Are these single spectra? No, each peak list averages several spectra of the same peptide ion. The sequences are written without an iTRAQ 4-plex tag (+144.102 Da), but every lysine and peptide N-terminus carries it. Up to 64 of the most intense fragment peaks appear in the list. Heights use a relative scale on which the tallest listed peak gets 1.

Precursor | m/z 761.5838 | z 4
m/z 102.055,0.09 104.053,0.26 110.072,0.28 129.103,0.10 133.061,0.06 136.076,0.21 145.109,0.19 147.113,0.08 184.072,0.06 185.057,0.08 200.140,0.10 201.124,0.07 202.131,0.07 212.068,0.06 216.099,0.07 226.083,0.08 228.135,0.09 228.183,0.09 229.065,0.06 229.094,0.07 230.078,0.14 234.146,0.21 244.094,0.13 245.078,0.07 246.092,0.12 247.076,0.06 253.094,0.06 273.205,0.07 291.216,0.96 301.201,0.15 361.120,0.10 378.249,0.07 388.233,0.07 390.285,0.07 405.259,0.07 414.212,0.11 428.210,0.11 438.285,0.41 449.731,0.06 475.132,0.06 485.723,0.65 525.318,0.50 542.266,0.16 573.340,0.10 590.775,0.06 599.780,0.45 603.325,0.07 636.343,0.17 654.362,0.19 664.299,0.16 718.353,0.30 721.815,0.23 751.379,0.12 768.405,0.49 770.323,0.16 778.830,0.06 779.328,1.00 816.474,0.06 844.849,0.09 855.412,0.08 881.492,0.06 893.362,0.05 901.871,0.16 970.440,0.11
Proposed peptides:
* GVSTNDHDLDEDDMNMDNINESFK (99%)
Molecular formula: C118[13C]6H191N33[15N]2O50S2
Order not fixed by the main ion series: T4-N5, M16-N18
Peak labels: y1 at 291.216, y2 at 438.285, y3 at 525.318, y4 at 654.362, y5 at 768.405, y6 at 881.492, b1 at 202.131, b2 at 301.201, b3 at 388.233, b5 at 603.325, b6 at 718.353, b7 at 855.412, b7++ at 428.210, b8 at 970.440, b8++ at 485.723, b9++ at 542.266, b10++ at 599.780, b11++ at 664.299, b12++ at 721.815, b13++ at 779.328, b14++ at 844.849, b15++ at 901.871, y4-H2O at 636.343, y5-NH3 at 751.379, b10-H2O++ at 590.775, b13-H2O++ at 770.323, b15-NH3++ at 893.362, a2 at 273.205, internal-NI-CO at 200.140, internal-TN at 216.099, internal-NE-H2O at 226.083, internal-NI at 228.135, internal-ND at 230.078, internal-NE at 244.094, internal-DE at 245.078, internal-MN at 246.092, internal-DM at 247.076, internal-DH at 253.094, internal-DMN at 361.120, internal-DEDD at 475.132, imm(E) at 102.055, imm(M) at 104.053, imm(H) at 110.072, cleaved tag at 145.109

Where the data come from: Organism(s): Plasmodium falciparum. Fragmentation type: HCD.